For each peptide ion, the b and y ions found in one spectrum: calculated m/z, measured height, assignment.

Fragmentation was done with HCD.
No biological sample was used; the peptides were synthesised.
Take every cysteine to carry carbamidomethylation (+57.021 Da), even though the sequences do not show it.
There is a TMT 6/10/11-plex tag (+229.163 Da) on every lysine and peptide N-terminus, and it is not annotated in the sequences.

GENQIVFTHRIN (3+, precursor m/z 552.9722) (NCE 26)
886.49   500 [y7]; 870.49   200 [b6]; 787.42   699 [y6]; 771.42   400 [b5]
706.39   100 [b10^2+]; 658.34   999 [b4]; 640.35   300 [y5]; 539.30   200 [y4]
530.28   100 [b3]; 443.75   200 [y7^2+]; 394.21   200 [y6^2+]

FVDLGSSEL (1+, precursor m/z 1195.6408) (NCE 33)
1064.55   150 [b8]; 935.50   90 [b7]; 848.47   150 [b6]; 761.44   230 [b5]
704.42   240 [b4]; 591.33   999 [b3]; 476.31   240 [b2]; 377.24   380 [b1]

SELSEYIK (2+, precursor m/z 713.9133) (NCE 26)
1110.62   270 [y7]; 1051.55   639 [b7]; 981.58   509 [y6]; 938.47   579 [b6]
868.50   699 [y5]; 781.47   210 [y4]; 775.40   699 [b5]; 652.42   639 [y3]
646.36   200 [b4]; 559.33   539 [b3]; 489.36   330 [y2]; 446.24   629 [b2]
376.28   999 [y1]; 317.20   280 [b1]

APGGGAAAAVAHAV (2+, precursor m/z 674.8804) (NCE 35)
1048.55   103 [y13]; 1023.58   999 [b11]; 952.54   573 [b10]; 853.47   749 [b9]
782.44   352 [b8]; 711.40   235 [b7]; 640.36   191 [b6]; 638.36   15 [y7]
616.34   294 [b13^2+]; 580.82   470 [b12^2+]; 569.32   59 [b5]; 567.32   132 [y6]
524.78   15 [y13^2+]; 512.30   118 [b4]; 496.29   59 [y5]; 455.28   15 [b3]
397.22   250 [y4]; 326.18   764 [y3]; 301.21   602 [b1]; 189.12   29 [y2]

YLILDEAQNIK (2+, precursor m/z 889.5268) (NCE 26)
1402.78   300 [b10]; 1385.82   280 [y10]; 1289.69   180 [b9]; 1272.74   360 [y9]
1175.65   160 [b8]; 1159.65   659 [y8]; 1047.59   320 [b7]; 1046.57   500 [y7]
976.56   350 [b6]; 931.54   879 [y6]; 847.51   999 [b5]; 802.50   380 [y5]
732.49   509 [b4]; 731.46   250 [y4]; 693.41   20 [y10^2+]; 619.40   859 [b3]
603.40   290 [y3]; 506.32   679 [b2]; 489.36   210 [y2]; 393.23   559 [b1]
376.28   799 [y1]

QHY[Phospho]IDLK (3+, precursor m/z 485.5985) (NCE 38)
966.43   50 [b5]; 960.50   50 [y5]; 738.32   110 [b3]; 717.47   220 [y4]
604.39   579 [y3]; 549.28   60 [y6^2+]; 495.29   999 [b2]; 489.36   569 [y2]
483.72   380 [b5^2+]; 426.20   40 [b4^2+]; 376.28   669 [y1]; 369.66   779 [b3^2+]
359.24   50 [y4^2+]; 358.23   350 [b1]; 248.15   539 [b2^2+]

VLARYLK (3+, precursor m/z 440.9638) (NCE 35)
808.52   29 [y4]; 652.42   984 [y3]; 513.36   309 [b3]; 496.83   220 [y6^2+]
489.36   632 [y2]; 473.31   73 [b6^2+]; 442.32   529 [b2]; 440.28   73 [y5^2+]
416.77   59 [b5^2+]; 404.77   29 [y4^2+]; 376.28   999 [y1]; 335.23   382 [b4^2+]
329.24   411 [b1]; 245.18   15 [y2^2+]